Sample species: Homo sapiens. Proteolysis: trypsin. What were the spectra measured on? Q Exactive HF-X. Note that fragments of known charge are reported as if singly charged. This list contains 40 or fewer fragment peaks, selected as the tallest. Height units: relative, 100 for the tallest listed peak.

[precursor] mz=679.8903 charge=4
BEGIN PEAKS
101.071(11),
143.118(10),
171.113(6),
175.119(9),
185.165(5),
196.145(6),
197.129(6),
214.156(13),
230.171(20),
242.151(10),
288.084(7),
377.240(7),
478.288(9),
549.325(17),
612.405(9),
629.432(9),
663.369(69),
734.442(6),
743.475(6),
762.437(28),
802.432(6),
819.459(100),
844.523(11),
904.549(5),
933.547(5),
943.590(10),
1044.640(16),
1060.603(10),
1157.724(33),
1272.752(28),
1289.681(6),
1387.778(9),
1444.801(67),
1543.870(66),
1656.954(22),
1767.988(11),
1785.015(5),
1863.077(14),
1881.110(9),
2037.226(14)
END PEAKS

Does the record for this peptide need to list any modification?
Yes, specifically a TMT 6/10/11-plex tag on the N-terminus and a TMT 6/10/11-plex tag on K20.

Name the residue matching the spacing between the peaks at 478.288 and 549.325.
The gap comes to 71.037. The residue that fits is alanine (A), residue mass 71.037.

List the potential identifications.
(+229.16)-FTANVGIQIVGDDLTVTNPK(+229.16)R (99%)

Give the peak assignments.
101.071	immonium Q
143.118	internal GI-CO
171.113	internal GI
175.119	y1
214.156	internal IQ-CO
230.171	cleaved tag
242.151	internal IQ
288.084	internal GDD
377.240	b1
478.288	b2
549.325	b3
612.405	y3-NH3
629.432	y3
663.369	b4
734.442	a5
743.475	y4
762.437	b5
802.432	b6-NH3
819.459	b6
844.523	y5
943.590	y6
1044.640	y7
1060.603	b8
1157.724	y8
1272.752	b10
1387.778	y10
1444.801	b12
1543.870	y12
1656.954	y13
1767.988	y14-NH3
1785.015	y14

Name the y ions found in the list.
y1, y3, y4, y5, y6, y7, y8, y10, y12, y13 and y14.

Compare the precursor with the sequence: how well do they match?
Calc. m/z 679.8904, error -0.2 ppm.